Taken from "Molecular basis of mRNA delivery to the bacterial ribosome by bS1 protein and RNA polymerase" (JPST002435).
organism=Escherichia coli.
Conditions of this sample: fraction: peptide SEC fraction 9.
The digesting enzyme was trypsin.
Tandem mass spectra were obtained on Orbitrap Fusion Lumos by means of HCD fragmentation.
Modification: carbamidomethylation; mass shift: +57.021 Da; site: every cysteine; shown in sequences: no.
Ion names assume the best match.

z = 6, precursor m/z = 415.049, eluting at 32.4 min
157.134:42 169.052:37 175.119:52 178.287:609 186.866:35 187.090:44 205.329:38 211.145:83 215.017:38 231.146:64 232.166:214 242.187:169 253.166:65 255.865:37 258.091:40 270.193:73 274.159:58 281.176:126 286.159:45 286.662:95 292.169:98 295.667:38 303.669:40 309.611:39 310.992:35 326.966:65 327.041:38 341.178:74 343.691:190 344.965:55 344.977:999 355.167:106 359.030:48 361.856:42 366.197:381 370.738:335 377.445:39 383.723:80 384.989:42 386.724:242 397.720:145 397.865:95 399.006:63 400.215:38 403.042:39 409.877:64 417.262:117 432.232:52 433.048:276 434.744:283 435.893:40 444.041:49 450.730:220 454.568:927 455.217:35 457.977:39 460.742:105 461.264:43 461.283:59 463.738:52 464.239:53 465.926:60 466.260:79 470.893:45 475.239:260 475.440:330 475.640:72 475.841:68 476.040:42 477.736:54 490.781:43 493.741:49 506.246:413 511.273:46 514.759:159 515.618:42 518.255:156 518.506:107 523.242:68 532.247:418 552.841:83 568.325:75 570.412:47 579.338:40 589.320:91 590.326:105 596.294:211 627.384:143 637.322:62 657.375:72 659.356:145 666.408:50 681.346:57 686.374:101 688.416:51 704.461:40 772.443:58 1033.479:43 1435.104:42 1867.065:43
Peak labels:
454.568: y(12) 3+
532.247: y(9) 2+
506.246: b(8) 2+
596.294: y(10) 2+
397.720: b(6) 2+
417.262: b(3)
355.167: y(9) 3+
590.326: y(5)
397.865: y(10) 3+
286.662: y(5)-H2O 2+
270.193: b(2)
657.375: b(5)
523.242: y(9)-H2O 2+
253.166: b(2)-NH3
231.146: y(4) 2+
461.283: y(4)
681.346: y(12) 2+
477.736: b(7) 2+
175.119: y(1)
432.232: b(11) 3+
511.273: y(14) 3+
295.667: y(5) 2+
Top candidate: IRFPE[Methyl]HCGIGIKPCSEEGTKR (0.85) / none of these (0.15)
Modified residues: methylation on E5; Theoretical neutral mass: 2484.2366 Da; Share of listed intensity explained: 28%; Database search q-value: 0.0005; Source protein: Isocitrate dehydrogenase [NADP] (icd, P08200); Species: Escherichia coli; Observed mass: 2484.250 Da